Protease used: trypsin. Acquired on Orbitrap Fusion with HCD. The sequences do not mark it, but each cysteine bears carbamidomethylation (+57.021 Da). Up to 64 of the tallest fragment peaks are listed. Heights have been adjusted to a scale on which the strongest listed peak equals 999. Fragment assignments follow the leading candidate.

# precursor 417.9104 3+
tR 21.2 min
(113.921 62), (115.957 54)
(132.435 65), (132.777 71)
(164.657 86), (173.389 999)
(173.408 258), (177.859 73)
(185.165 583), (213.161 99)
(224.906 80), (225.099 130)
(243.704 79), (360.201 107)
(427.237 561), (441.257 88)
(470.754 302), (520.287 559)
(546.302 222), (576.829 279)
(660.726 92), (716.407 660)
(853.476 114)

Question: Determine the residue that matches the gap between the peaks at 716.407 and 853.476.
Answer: Observed difference: 137.069. Matching residue: histidine (H). Residue mass: 137.059.

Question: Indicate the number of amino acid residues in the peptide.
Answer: Length: 12 residues.

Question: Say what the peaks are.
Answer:
  360.201 y3
  546.302 y5
  716.407 y7
  853.476 y8
  427.237 y8++
  470.754 y9++
  520.287 y10++
  576.829 y11++
  213.161 b2
  441.257 y4-H2O
  185.165 a2
  225.099 internal SH

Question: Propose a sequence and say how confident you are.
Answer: VIVSHGLSVGQR, 99%

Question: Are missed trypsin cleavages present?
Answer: None.

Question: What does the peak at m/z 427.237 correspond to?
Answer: m/z 427.237 is y8++: the last 8 residues (HGLSVGQR), charge 2+.

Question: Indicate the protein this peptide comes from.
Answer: Macrolide export protein MacA (macA, A0A0D8FQC7), residues 322 to 333.

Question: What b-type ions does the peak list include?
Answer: b2.